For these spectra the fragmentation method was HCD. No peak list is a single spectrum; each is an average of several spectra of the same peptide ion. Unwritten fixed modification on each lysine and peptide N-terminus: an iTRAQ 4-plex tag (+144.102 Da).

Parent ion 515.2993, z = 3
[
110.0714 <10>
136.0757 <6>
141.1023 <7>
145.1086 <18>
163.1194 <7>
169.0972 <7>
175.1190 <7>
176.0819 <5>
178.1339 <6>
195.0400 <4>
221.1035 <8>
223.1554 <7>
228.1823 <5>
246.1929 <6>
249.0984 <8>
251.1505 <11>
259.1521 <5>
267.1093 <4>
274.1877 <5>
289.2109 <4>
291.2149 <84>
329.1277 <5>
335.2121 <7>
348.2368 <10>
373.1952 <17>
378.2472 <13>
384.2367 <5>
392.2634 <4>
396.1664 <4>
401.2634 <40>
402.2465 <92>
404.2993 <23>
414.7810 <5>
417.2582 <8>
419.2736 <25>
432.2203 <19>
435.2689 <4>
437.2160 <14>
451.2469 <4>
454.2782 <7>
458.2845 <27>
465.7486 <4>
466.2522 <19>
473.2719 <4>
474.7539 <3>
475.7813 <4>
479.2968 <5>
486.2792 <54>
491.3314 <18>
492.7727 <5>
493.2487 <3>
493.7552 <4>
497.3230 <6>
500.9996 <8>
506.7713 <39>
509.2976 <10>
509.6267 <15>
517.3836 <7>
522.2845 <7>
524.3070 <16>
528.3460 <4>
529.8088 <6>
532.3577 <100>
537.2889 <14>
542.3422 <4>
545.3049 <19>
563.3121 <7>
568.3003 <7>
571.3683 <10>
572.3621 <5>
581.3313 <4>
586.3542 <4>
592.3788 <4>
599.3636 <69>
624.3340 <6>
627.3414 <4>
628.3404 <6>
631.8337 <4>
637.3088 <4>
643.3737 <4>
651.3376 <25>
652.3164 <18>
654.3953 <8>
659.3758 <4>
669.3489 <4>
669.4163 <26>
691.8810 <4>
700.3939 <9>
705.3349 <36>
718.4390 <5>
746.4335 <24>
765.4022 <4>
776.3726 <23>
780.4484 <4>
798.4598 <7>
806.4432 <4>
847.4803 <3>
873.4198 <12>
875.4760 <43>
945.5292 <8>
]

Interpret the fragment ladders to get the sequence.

The 3+ precursor at m/z 515.2993 corresponds to a neutral mass of 1542.876 Da.

y ladder, starting at 19.018 for water plus a proton, read from the C-terminus:
y1 291.2149: +272.1971 = K(+144.10)
y2 419.2736: +128.0587 = Q
y3 532.3577: +113.0841 = L/I
y4 669.4163: +137.0586 = H
y5 798.4598: +129.0435 = E
y6 945.5292: +147.0694 = F
MH+ minus the last y ion: 598.35 = a gap, not read here

Here is the b series, read from the N-terminus and starting from a proton (1.007):
b1 259.1521: +258.1448 = N with the terminal +144.10
b2 373.1952: +114.0431 = N
b3 486.2792: +113.0840 = L/I
b4 599.3636: +113.0844 = L/I
b5 746.4335: +147.0699 = F
b6 875.4760: +129.0425 = E

The matching sequence is NNLLFEHLQK, which has a calculated mass of 1542.876 Da. The steps do not tell L from I, so the letters chosen there are not shown by the ladders.

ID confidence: firm
Fragment matches: 110.0714 [imm(H)], 145.1086 [cleaved tag], 223.1554 [internal HL-CO], 249.0984 [internal EH-H2O], 251.1505 [internal HL], 259.1521 [b(1)], 267.1093 [internal EH], 274.1877 [y(1)-NH3], 291.2149 [y(1)], 335.2121 [y(4)++], 373.1952 [b(2)], 401.2634 [y(2)-H2O], 402.2465 [y(2)-NH3], 419.2736 [y(2)], 458.2845 [a(3)], 473.2719 [y(6)++], 486.2792 [b(3)], 506.7713 [b(7)++], 509.2976 [precursor-H2O+++], 509.6267 [precursor-NH3+++], 529.8088 [y(7)++], 532.3577 [y(3)], 563.3121 [b(8)++], 571.3683 [a(4)], 572.3621 [a(4) 13C], 586.3542 [y(8)++], 599.3636 [b(4)], 627.3414 [b(9)++], 643.3737 [y(9)++], 669.4163 [y(4)], 718.4390 [a(5)], 746.4335 [b(5)], 780.4484 [y(5)-H2O], 798.4598 [y(5)], 847.4803 [a(6)], 875.4760 [b(6)], 945.5292 [y(6)]